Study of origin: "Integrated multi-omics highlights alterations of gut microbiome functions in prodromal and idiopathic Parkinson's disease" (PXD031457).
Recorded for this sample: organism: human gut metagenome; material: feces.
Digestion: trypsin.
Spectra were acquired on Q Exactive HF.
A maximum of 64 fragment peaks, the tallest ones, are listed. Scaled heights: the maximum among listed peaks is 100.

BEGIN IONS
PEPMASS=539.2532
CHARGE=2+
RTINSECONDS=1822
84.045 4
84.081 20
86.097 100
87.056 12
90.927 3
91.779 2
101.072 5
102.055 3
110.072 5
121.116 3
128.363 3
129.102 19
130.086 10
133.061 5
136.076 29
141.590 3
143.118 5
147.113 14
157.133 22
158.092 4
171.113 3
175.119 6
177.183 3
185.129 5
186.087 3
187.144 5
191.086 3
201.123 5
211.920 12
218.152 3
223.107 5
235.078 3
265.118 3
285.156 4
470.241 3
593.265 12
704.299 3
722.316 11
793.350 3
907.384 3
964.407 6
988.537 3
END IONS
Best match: LGNAETEGMR
Probability: 0.99
PTMs: none | Mass error: -0.2 ppm | Bond coverage: 6 of 9 | Measured neutral mass: 1076.492 Da | Order taken from the database: T6-M9
Peak labels:
175.12,y1
593.27,y5
722.32,y6
793.35,y7
907.38,y8
964.41,y9
171.11,b2
285.16,b3
158.09,y1-NH3
704.30,y6-H2O
143.12,a2
186.09,internal NA
84.05,imm. E-H2O
86.10,imm. L/I
87.06,imm. N
102.06,imm. E